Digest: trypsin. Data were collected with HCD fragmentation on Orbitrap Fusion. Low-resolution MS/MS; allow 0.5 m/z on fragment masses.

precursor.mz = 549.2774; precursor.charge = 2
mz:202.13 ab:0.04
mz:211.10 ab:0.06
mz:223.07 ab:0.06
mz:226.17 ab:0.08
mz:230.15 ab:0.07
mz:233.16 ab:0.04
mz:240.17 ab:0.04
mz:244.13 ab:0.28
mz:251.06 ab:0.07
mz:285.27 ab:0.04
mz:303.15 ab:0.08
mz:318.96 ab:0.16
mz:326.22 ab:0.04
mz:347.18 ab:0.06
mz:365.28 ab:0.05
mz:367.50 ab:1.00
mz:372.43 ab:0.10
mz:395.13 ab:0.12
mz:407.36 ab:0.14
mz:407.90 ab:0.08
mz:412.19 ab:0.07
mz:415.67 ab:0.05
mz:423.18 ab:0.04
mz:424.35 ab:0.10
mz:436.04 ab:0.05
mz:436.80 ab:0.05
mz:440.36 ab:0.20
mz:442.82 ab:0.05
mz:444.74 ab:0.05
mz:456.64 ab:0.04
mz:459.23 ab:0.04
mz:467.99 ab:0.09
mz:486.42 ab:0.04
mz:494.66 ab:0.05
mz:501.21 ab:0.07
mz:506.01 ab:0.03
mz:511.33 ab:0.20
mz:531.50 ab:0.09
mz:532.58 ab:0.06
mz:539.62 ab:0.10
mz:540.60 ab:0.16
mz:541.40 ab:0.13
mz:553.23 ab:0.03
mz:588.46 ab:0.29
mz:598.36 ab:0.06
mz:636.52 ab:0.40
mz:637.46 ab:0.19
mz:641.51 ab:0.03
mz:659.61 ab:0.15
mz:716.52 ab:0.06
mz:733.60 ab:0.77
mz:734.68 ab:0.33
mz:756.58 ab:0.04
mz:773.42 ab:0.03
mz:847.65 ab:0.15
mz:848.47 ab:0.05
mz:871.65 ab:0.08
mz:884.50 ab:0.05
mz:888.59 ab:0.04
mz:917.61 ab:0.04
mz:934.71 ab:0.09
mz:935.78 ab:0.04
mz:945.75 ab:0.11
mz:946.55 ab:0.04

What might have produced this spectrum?
YSNPPVHGAR (confident)

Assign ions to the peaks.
{"y3-H2O": 285.27, "y6 2+": 318.96, "b3": 365.28, "y7 2+": 367.50, "y8 2+": 424.35, "y4": 440.36, "y9 2+": 467.99, "y5": 539.62, "precursor-H2O 2+": 540.60, "y6": 636.52, "y6 isotope": 637.46, "b6-NH3": 641.51, "y7-NH3": 716.52, "y7": 733.60, "y7 isotope": 734.68, "y8": 847.65, "y8 isotope": 848.47, "y9-NH3": 917.61, "y9": 934.71, "y9 isotope": 935.78}

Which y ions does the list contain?
y4, y5, y6, y7, y8 and y9.

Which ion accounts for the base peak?
The peak at m/z 367.50 is y7 2+: the last 7 residues (PPVHGAR), charge 2+.

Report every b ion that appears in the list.
b3.